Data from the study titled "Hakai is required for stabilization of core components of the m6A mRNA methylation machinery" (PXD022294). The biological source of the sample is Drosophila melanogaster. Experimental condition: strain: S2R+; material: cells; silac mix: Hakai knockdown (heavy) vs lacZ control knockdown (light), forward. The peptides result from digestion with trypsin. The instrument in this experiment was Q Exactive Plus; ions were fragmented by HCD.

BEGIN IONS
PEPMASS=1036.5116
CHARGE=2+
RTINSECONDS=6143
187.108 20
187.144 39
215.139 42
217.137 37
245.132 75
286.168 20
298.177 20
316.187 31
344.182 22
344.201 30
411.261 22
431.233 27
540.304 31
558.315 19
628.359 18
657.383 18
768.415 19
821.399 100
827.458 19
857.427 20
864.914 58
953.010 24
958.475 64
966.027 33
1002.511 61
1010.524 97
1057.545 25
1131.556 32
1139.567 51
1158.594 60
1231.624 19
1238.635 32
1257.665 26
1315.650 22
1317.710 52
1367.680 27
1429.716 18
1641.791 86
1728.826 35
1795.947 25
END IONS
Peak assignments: 187.108 [internal VS], 187.144 [internal TI-CO], 215.139 [internal TI], 217.137 [a2], 245.132 [b2], 286.168 [y2], 344.201 [b3], 431.233 [b4], 628.359 [y6], 821.399 [y16++], 857.427 [y8], 864.914 [y17++], 958.475 [y9], 1057.545 [y10], 1158.594 [y11], 1257.665 [y12], 1429.716 [y14], 1641.791 [y16], 1728.826 [y17]
Candidate: IMVSPDGDVTVTNDGATIMK(+8)
Est. probability: 99%
Chemical formula: C80[13C]6H146N20[15N]2O32S2 | Theoretical neutral mass: 2071.0057 Da | Explained intensity: 54% | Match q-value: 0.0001 | Residues the ladder does not order: I1-M2, P5-D6, G7-D8, N13-D14, G15-I18, M19-K20